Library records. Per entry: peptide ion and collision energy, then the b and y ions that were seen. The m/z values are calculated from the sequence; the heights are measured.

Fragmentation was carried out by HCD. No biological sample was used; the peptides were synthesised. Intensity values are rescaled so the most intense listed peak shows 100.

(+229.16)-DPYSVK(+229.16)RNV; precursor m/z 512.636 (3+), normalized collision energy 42
232.129; 2 <y2>
345.197; 100 <b1>
373.248; 1 <y4++>
388.230; 3 <y3>
422.782; 2 <y5++>
442.250; 21 <b2>
466.298; 4 <y6++>
547.830; 9 <y7++>
574.839; 10 <b6++>
596.356; 73 <y8++>
605.313; 11 <b3>
692.345; 11 <b4>
745.488; 1 <y4>
791.414; 2 <b5>
931.589; 2 <y6>
1094.652; 1 <y7>

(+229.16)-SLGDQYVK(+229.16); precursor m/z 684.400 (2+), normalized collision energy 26
317.202; 26 <b1>
376.276; 50 <y1>
430.286; 22 <b2>
475.344; 17 <y2>
487.308; 6 <b3>
526.303; 1 <y7++>
602.335; 100 <b4>
638.407; 13 <y3>
730.393; 12 <b5>
766.466; 62 <y4>
881.493; 4 <y5>
893.457; 11 <b6>
938.514; 14 <y6>
992.525; 17 <b7>
1051.599; 10 <y7>

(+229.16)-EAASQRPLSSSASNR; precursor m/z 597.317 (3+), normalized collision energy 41
175.119; 56 <y1>
359.213; 18 <b1>
430.250; 20 <b2>
436.743; 29 <b6++>
447.231; 5 <y4>
501.287; 37 <b3>
534.263; 5 <y5>
588.319; 38 <b4>
601.815; 4 <y11++>
621.295; 18 <y6>
628.843; 6 <b10++>
672.359; 24 <b11++>
680.850; 8 <y13++>
707.878; 24 <b12++>
708.327; 47 <y7>
716.378; 59 <b5>
751.394; 12 <b13++>
808.416; 31 <b14++>
821.411; 14 <y8>
918.464; 100 <y9>

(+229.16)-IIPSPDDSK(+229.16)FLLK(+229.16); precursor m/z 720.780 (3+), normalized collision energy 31
343.254; 24 <b1>
376.276; 7 <y1>
456.338; 44 <b2>
489.360; 6 <y2>
553.889; 1 <y5++>
597.405; 56 <y6++>
602.444; 5 <y3>
640.423; 3 <b4>
654.918; 30 <y7++>
706.414; 11 <b9++>
749.512; 6 <y4>
760.958; 10 <y9++>
779.948; 5 <b10++>
804.474; 5 <y10++>
836.490; 7 <b11++>
852.503; 15 <b6>
853.000; 100 <y11++>
893.032; 7 <b12++>
909.542; 32 <y12++>
967.530; 18 <b7>

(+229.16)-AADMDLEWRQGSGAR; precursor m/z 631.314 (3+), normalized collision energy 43
175.119; 76 <y1>
246.156; 4 <y2>
301.207; 29 <b1>
303.178; 9 <y3>
366.199; 4 <y7++>
372.244; 17 <b2>
390.210; 8 <y4>
447.231; 30 <y5>
459.239; 42 <y8++>
487.271; 96 <b3>
523.760; 4 <y9++>
575.290; 34 <y6>
580.302; 35 <y10++>
618.312; 18 <b4>
659.327; 3 <b9++>
703.336; 11 <y12++>
733.339; 100 <b5>
796.368; 3 <y14++>
846.423; 13 <b6>
859.412; 2 <b14++>
975.465; 11 <b7>

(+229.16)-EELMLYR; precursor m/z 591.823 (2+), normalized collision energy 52
175.119; 45 <y1>
338.182; 6 <y2>
359.213; 34 <b1>
451.266; 3 <y3>
488.255; 100 <b2>
582.307; 2 <y4>
601.339; 36 <b3>
695.391; 2 <y5>
732.380; 6 <b4>
824.433; 1 <y6>